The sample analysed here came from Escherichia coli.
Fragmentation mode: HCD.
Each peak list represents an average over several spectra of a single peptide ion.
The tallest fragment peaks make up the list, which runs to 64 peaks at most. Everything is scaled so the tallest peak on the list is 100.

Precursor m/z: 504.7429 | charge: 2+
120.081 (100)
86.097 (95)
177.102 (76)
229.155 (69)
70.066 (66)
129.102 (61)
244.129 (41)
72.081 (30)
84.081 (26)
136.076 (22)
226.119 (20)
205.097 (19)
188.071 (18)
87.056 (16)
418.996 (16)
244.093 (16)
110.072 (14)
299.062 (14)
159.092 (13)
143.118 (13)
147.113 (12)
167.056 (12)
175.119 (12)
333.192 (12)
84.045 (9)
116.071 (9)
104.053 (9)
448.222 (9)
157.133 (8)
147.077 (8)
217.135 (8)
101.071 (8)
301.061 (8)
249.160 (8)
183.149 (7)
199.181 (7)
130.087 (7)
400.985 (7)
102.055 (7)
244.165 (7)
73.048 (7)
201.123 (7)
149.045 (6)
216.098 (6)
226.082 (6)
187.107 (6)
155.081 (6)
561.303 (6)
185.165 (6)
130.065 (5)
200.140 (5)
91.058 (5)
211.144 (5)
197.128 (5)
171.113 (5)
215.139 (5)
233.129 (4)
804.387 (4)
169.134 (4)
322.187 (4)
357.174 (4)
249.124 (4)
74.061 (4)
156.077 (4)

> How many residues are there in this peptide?
The peptide has 8 residues.

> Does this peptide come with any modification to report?
No modifications to list.

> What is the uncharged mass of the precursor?
M = (m/z − 1.00728) × 2 = 1007.471 Da.

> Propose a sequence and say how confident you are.
GFNELDKW, probability 99%

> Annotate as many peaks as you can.
imm(E-H2O): 84.045
imm(K-NH3): 84.081
imm(L/I): 86.097
imm(N): 87.056
imm(E): 102.055
imm(F): 120.081
imm(W): 159.092
a2: 177.102
b2: 205.097
y2: 333.192
NEL internal: 357.174
y3: 448.222
y4: 561.303
b7: 804.387

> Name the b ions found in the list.
b2 and b7.

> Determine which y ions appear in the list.
y2, y3 and y4.